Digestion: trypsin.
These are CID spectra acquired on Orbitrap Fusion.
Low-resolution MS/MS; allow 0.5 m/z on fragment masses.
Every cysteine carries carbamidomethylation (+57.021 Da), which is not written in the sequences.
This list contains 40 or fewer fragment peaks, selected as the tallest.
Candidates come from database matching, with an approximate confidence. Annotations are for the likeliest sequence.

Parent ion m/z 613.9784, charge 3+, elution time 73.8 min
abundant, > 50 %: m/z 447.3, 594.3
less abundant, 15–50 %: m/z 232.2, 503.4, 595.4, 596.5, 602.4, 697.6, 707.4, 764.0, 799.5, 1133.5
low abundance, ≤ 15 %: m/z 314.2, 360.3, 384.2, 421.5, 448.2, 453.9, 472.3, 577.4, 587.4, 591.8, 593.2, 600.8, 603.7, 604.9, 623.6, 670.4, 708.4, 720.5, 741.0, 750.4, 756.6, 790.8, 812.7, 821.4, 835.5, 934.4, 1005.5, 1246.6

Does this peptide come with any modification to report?
No modifications to list.

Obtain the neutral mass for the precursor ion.
Multiplying (m/z − 1.00728) by 3 gives a neutral mass of 1838.913 Da.

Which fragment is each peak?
[(594.3, "y5"), (447.3, "y4"), (707.4, "y6"), (595.4, "y5 13C"), (697.6, "b14++"), (799.5, "y15++"), (503.4, "b11++"), (764.0, "y14++"), (1133.5, "b12"), (232.2, "y2"), (934.4, "b10"), (360.3, "y3"), (453.9, "y8++"), (835.5, "y7"), (821.4, "b9"), (314.2, "b4"), (720.5, "y13++"), (587.4, "b7"), (741.0, "b15++"), (472.3, "b6"), (708.4, "y6 13C"), (1005.5, "b11"), (577.4, "y5-NH3"), (750.4, "b8"), (1246.6, "b13"), (448.2, "y4 13C"), (384.2, "b5-NH3")]

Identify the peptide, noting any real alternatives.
{"GGQASADYALAQLFSQGR": "firm, 99%"}

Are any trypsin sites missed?
The peptide contains none.